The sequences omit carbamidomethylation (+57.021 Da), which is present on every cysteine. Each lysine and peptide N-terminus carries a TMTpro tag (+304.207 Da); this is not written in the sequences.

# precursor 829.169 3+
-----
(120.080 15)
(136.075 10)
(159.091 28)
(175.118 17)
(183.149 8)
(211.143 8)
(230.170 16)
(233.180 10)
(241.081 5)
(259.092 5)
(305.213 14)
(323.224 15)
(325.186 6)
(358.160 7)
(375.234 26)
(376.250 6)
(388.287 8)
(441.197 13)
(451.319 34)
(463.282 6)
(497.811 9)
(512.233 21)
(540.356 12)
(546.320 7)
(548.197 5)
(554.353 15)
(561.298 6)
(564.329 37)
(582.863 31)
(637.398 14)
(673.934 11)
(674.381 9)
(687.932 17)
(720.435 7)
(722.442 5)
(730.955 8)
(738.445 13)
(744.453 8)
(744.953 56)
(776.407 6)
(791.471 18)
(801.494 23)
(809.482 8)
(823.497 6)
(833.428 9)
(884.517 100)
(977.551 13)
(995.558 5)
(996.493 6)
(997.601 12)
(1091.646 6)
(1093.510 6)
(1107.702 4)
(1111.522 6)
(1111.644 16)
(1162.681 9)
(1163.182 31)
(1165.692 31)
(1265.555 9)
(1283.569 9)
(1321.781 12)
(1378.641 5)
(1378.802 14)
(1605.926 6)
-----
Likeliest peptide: KE(+14.02)GGLGPLNIPLLADVTR
Est. probability: 0.90
Modifications: methylation on E2; Molecular formula: C100[13C]14H195N25[15N]4O31; Monoisotopic mass: 2484.4925 Da; Backbone bonds with an ion: 11 of 17; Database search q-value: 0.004; Source protein: Peroxiredoxin-2 (PRDX2, P32119); Residues: 92-109; Precursor neutral mass: 2484.485 Da; Order not shown by the fragments: K1-E2, P7-L8, P11-L12, A14-D15, V16-T17
Ion assignments: 175.12: y1 | 183.15: internal PL-CO | 211.14: internal PL | 305.21: tag ion | 325.19: internal PLN | 375.23: y3 | 497.81: b4(2+) | 554.35: b5(2+) | 561.30: y5 | 582.86: b6(2+) | 674.38: y6 | 687.93: b8(2+) | 744.95: b9(2+) | 801.49: b10(2+) | 823.50: prec-NH3(3+) | 884.52: y8 | 997.60: y9 | 1107.70: b5 | 1111.64: y10 | 1321.78: y12 | 1378.80: y13 | 1605.93: y16

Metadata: Sample from Homo sapiens. Proteolysis was carried out with trypsin. Mass spectrometer: Orbitrap Exploris 480. Fragmentation method: HCD.